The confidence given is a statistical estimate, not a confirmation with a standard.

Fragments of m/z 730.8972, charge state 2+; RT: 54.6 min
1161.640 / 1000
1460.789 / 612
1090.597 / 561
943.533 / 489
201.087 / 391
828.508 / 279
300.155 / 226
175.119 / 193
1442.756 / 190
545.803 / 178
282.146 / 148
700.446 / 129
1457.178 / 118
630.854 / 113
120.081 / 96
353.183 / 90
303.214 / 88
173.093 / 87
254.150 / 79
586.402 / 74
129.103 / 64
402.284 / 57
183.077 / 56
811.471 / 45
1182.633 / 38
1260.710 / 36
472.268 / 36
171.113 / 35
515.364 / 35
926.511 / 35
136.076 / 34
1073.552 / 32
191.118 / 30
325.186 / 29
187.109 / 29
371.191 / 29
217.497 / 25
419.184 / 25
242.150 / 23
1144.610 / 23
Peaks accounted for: 175.119 = y1 +R; 303.214 = y2 +K; 402.284 = y3 +V; 515.364 = y4 +L; 586.402 = y5 +A; 700.446 = y6 +N; 828.508 = y7 +Q; 943.533 = y8 +D; 472.268 = y8++; 1090.597 = y9 +F; 545.803 = y9++; 1161.640 = y10 +A; 1260.710 = y11 +V; 630.854 = y11++; 201.087 = b2 +EA; 300.155 = b3 +V; 371.191 = b4 +A; 811.471 = y7-NH3; 926.511 = y8-NH3; 1144.610 = y10-NH3; 183.077 = b2-H2O; 282.146 = b3-H2O; 353.183 = b4-H2O; 173.093 = a2; 1460.789 = precursor; 171.113 = int AV; 242.150 = int AVA; 120.081 = imm. F
Candidate sequences: {"EAVAFDQNALVKR": "near certain"}
Modifications: none
Calculated mass: 1459.7783 Da
Error: +1.0 ppm
Share of listed intensity explained: 88%
Bond coverage: 11 of 12
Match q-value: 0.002
Protein's organism: Homo sapiens
Measured neutral mass: 1459.780 Da
Order not fixed by the main ion series: E1-A2

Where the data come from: Taxonomy: Homo sapiens. Sample preparation did not include digestion with a protease. Which instrument? orbitrap.